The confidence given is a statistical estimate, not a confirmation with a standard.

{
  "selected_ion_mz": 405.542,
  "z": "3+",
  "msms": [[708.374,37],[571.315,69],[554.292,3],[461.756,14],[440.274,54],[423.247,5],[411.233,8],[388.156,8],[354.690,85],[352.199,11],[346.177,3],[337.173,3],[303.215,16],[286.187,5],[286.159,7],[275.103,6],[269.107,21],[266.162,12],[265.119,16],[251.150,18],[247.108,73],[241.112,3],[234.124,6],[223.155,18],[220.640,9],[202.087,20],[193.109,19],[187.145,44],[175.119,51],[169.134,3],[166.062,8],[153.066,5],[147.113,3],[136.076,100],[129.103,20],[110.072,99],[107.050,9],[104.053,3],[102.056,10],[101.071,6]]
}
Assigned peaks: 175.12 is y1 | 303.22 is y2 | 440.27 is y3 | 220.64 is y3(2+) | 571.32 is y4 | 286.16 is y4(2+) | 708.37 is y5 | 354.69 is y5(2+) | 411.23 is y6(2+) | 461.76 is y7(2+) | 286.19 is y2-NH3 | 423.25 is y3-NH3 | 554.29 is y4-NH3 | 346.18 is y5-NH3(2+) | 275.10 is b2-H2O | 102.06 is a1 | 265.12 is a2 | 223.16 is internal IH-CO | 241.11 is internal HM-CO | 251.15 is internal IH | 266.16 is internal HK | 269.11 is internal HM | 352.20 is internal TIH | 104.05 is Imm-M | 110.07 is Imm-H | 136.08 is Imm-Y
Best match: EYTIHMHKR (confident)
Elemental formula: C53H83N17O14S
Cleavages seen: 7 of 8
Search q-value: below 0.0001
Source protein: 60s ribosomal protein (NCU08344, Q7RW15)
Protein positions: 22-30
Species: Neurospora crassa
Neutral mass: 1213.604 Da
Stretches of unproven order: E1-Y2

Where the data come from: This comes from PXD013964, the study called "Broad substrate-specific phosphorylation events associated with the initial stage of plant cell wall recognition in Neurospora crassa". Source species: Neurospora crassa. Sample conditions: strain: FGSC 2489; genotype: wild type; medium: Vogel's salts, pre-grown on 2% sucrose; treatment: D-galacturonic acid + L-rhamnose; dose: 1 mM each; time: 2 minute. Proteolytic enzyme: trypsin. Source instrument: Q Exactive.